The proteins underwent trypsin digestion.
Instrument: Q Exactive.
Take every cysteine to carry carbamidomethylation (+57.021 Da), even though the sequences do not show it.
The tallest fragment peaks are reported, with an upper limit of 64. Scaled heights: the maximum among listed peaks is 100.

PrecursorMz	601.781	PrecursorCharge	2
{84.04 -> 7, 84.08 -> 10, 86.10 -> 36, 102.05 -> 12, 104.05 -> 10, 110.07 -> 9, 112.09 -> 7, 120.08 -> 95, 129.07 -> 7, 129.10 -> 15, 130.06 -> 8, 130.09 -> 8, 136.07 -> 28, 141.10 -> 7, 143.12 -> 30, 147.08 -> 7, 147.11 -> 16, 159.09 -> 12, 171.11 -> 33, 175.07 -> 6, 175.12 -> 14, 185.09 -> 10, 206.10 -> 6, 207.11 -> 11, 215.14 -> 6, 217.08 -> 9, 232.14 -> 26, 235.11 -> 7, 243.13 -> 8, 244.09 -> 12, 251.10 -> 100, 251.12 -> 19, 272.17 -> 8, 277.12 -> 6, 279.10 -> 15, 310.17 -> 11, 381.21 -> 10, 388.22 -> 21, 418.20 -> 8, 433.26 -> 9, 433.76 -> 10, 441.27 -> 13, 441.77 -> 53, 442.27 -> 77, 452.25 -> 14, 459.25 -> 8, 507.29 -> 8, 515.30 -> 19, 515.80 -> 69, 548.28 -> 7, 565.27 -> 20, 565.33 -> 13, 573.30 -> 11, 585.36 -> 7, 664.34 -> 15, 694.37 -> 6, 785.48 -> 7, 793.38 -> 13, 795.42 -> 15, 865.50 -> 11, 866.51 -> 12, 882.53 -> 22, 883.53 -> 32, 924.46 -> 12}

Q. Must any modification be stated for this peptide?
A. No modifications to list.

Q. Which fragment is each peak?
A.
y1 +K 147.11
y2 +Y 310.17
y3 +A 381.21
y4 +A 452.25
y5 +I 565.33
y6 +E 694.37
y7 +T 795.42
y8 +E 924.46
b2 +DY 279.10
y1-H2O 129.10
y1-NH3 130.09
a2 251.10
imm E-H2O 84.04
imm K-NH3 84.08
imm L/I 86.10
imm E 102.05
imm Y 136.07

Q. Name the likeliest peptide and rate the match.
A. DYETEIAAYK (99%)

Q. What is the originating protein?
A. Eukaryotic translation initiation factor 3 subunit C (EIF3C, A0A671YKL5), residues 150 to 159.

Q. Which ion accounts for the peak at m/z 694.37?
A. You are looking at y6 at m/z 694.37, which corresponds to the last 6 residues (EIAAYK), charge 1+.